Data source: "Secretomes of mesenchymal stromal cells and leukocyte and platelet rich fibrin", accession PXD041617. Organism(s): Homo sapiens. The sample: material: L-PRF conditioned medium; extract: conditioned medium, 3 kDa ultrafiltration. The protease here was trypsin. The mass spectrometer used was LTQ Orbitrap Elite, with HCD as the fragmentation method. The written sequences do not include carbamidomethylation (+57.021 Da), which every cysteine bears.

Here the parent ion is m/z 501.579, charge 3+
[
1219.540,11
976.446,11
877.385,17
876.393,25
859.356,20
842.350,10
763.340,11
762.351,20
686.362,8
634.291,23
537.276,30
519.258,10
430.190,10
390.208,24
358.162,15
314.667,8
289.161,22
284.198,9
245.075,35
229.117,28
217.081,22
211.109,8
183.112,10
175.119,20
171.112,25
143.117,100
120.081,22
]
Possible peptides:
#1 GLIDEVNQD[-18.0106]FTNR	strong, 90%
Elemental formula: C64H99N19O23 | Explained intensity: 79% | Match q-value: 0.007 | Neutral mass: 1501.715 Da
What each peak is: y1 = 175.119, y2 = 289.161, y3 = 390.208, y4 = 537.276, y5 = 634.291, y6 = 762.351, y7 = 876.393, y10 = 1219.540, b2 = 171.112, b3 = 284.198, y7-NH3++ = 430.190, a2 = 143.117, int(DE-CO) = 217.081, int(ID) = 229.117, int(DE) = 245.075, int(IDE) = 358.162, immonium F = 120.081